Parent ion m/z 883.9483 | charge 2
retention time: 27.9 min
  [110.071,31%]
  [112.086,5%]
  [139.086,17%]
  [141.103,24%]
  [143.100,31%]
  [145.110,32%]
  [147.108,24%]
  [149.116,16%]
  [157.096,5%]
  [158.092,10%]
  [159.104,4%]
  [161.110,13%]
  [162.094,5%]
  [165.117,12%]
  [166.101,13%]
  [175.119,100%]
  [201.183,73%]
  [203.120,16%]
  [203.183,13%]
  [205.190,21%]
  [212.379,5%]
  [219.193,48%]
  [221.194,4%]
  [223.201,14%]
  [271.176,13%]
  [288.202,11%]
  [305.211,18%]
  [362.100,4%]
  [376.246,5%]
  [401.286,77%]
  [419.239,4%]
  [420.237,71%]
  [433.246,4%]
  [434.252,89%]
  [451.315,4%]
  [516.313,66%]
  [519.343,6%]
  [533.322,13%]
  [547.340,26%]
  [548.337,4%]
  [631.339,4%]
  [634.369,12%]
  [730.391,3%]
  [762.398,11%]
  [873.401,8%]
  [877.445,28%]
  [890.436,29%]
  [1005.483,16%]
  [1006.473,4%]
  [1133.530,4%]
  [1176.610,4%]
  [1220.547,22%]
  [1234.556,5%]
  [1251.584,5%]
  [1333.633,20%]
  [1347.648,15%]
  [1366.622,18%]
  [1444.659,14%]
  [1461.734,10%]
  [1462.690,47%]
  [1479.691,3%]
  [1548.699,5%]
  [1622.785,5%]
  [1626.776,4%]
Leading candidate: (itraq8)-ELSQDQMDDILR
How sure: confident
PTMs: an iTRAQ 8-plex tag on the N-terminus | Elemental formula: C66[13C]7H123N20[15N]O27S | Calculated mass: 1765.8823 Da | Error: -0.2 ppm | Explained intensity: 52% | Backbone bonds with an ion: 10 of 11 | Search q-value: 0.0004 | Taxon: Acanthochromis polyacanthus | Observed mass: 1765.882 Da
Assignments: {"175.119": "y1+", "288.202": "y2+", "401.286": "y3+", "516.313": "y4+", "631.339": "y5+", "890.436": "y7+", "1005.483": "y8+", "1133.530": "y9+", "1220.547": "y10+", "1333.633": "y11+", "434.252": "b1+", "547.340": "b2+", "634.369": "b3+", "877.445": "b5+", "1251.584": "b8+", "1366.622": "b9+", "1479.691": "b10+", "158.092": "y1-NH3+", "271.176": "y2-NH3+", "873.401": "y7-NH3+", "1234.556": "b8-NH3+", "1462.690": "b10-NH3+", "519.343": "a2+", "362.100": "MDD internal", "112.086": "R-NH3 immonium", "305.211": "tag ion"}

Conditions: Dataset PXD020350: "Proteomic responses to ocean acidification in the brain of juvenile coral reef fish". The origin of the sample is Acanthochromis polyacanthus. The sample: material: whole brain; time: juvenile, 5 weeks old; extract: protein, tryptic peptides, SCX fractionated; mixed channels: control and elevated CO2 (short-term, long-term, inter-generational) for sensitive and tolerant parental phenotypes. Cleaved with trypsin. For these measurements the instrument was Q Exactive HF.